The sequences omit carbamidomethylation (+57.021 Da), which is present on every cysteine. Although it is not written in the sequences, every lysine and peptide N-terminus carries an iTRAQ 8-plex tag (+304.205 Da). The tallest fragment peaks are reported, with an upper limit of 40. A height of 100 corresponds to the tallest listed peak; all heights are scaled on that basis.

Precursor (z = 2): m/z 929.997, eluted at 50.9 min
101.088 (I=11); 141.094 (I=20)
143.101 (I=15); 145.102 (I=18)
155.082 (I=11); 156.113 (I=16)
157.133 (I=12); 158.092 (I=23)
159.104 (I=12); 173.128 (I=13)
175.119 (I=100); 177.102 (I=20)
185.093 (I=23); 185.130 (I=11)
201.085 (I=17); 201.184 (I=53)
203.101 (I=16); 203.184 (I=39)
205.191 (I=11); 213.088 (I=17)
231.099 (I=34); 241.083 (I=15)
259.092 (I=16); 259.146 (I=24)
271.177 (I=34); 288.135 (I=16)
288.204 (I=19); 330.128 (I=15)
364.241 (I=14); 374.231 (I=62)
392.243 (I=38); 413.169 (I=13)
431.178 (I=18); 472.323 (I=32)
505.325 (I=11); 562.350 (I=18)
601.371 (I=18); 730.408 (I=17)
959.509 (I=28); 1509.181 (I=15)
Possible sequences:
#1 SLGFTM[Oxidation]ATEEAIIR (confidence 0.99)
Modified residues: oxidation on M6; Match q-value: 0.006; Source protein: Major vault protein (Mvp, A6I9J8); Order not fixed by the main ion series: F4-T8, A11-I12
Marked peaks:
- y1-NH3, 158.092
- y1, 175.119
- y2-NH3, 271.177
- y2, 288.204
- internal EEA, 330.128
- b1, 392.243
- internal ATEE, 431.178
- y4, 472.323
- b2, 505.325
- b3, 562.350
- y5, 601.371
- y6, 730.408

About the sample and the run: Sample organism: Rattus rattus. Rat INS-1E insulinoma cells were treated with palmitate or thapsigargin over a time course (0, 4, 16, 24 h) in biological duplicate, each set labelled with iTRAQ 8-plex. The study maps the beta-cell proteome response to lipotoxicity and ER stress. Sample details: material: INS-1E insulinoma cells; strain: INS-1E. The protease used was trypsin. Recorded with HCD fragmentation (instrument: LTQ Orbitrap Velos).